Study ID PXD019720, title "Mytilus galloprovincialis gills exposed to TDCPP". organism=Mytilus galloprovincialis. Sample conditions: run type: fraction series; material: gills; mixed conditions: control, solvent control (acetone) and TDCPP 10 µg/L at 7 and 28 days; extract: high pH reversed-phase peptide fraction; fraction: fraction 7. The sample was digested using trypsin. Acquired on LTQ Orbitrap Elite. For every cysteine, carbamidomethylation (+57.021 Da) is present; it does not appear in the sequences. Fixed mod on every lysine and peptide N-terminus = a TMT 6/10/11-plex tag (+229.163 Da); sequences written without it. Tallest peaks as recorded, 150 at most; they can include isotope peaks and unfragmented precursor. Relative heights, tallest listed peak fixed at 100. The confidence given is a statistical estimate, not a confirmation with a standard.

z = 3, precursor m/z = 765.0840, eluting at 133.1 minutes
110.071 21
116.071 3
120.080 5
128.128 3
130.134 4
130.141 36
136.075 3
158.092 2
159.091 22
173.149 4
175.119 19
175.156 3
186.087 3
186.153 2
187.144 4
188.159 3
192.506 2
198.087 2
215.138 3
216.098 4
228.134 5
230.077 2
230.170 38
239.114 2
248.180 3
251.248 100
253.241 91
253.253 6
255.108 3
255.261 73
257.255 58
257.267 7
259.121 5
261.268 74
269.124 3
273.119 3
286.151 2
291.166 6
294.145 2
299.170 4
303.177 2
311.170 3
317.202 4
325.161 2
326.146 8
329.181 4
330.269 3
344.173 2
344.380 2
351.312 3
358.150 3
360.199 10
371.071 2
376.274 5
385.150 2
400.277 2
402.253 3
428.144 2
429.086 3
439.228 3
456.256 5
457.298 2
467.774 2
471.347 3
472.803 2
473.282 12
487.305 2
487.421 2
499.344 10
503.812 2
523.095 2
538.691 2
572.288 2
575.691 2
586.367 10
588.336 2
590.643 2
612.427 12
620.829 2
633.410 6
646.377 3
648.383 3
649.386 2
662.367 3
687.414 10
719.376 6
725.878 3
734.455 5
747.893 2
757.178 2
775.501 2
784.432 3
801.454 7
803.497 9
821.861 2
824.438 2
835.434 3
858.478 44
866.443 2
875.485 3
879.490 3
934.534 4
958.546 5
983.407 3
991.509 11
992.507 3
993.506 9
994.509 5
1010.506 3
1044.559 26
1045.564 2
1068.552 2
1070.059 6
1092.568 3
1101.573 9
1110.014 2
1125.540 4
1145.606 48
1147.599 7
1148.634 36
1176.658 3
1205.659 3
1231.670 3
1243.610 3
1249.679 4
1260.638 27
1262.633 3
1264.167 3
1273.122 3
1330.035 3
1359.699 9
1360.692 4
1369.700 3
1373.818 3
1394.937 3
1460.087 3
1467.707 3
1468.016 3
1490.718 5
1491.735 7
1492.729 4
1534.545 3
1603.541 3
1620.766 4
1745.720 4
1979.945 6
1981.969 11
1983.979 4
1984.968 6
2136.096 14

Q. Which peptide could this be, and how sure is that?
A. SKEMVDTWGNTIIGQR
Certainty: 0.99

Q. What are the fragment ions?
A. 175.119 y1 +R | 303.177 y2 +Q | 360.199 y3 +G | 473.282 y4 +I | 586.367 y5 +I | 687.414 y6 +T | 801.454 y7 +N | 858.478 y8 +G | 1044.559 y9 +W | 1145.606 y10 +T | 1260.638 y11 +D | 1359.699 y12 +V | 317.202 b1 +S | 803.497 b3 +KE | 402.253 b3 2+ | 934.534 b4 +M | 467.774 b4 2+ | 1148.634 b6 +VD | 1249.679 b7 +T | 158.092 y1-NH3 | 286.151 y2-NH3 | 456.256 y4-NH3 | 784.432 y7-NH3 | 1243.610 y11-NH3 | 1231.670 b7-H2O | 775.501 a3 | 255.108 GNT-H2O internal | 273.119 GNT internal | 299.170 IGQ internal | 311.170 NTI-H2O internal | 329.181 NTI internal | 358.150 WGN internal | 159.091 imm(W) | 230.170 whole tag | 128.128 reporter ion | 130.134 reporter ion | 130.141 reporter ion | 1045.564 y9 isotope | 1360.692 y12 isotope

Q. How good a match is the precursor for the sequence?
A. Using the theoretical m/z of 765.0840, one obtains an error of 0.0 ppm.

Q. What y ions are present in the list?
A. y1, y2, y3, y4, y5, y6, y7, y8, y9, y10, y11 and y12.

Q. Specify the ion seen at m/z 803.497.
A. It is b3 at m/z 803.497: the first 3 residues (SKE), charge 1+.